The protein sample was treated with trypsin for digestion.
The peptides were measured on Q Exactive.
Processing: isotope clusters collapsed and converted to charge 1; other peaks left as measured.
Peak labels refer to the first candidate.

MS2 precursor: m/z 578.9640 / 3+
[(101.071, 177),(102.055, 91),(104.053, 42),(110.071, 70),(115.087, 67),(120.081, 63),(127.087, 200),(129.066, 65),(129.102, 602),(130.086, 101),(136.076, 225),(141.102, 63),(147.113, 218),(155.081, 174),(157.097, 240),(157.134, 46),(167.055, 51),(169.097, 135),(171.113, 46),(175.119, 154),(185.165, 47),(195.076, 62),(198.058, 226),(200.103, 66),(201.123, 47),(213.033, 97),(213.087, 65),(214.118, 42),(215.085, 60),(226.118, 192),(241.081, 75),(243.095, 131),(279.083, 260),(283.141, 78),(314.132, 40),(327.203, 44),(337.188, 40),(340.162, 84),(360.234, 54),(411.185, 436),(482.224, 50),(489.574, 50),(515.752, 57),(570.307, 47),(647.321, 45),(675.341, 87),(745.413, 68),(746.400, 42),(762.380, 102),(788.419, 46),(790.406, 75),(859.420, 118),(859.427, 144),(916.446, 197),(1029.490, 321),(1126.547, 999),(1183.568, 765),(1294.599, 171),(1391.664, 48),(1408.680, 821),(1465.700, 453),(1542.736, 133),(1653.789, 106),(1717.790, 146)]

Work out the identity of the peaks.
y(1) +R (175.119), y(3) +GK (360.234), y(6) +GEE (675.341), y(7) +S (762.380), y(8) +P (859.427), y(9) +G (916.446), y(10) +P[Oxidation] (1029.490), y(11) +P (1126.547), y(12) +G (1183.568), y(14) +PQ (1408.680), y(15) +G (1465.700), b(2) +GV (157.097), b(4) +LG (327.203), y(13)-NH3 (1294.599), y(14)-NH3 (1391.664), a(2) (129.102), int GP-CO (127.087), int GP (155.081), int LG (171.113), int PQ (226.118), int GPQ (283.141), int GPQG (340.162), immonium Q (101.071), immonium E (102.055)

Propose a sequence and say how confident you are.
GVLGPQGPP[Oxidation]GPSGEEGKR (prob. 0.90)

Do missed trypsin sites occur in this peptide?
1, C-terminal to K17.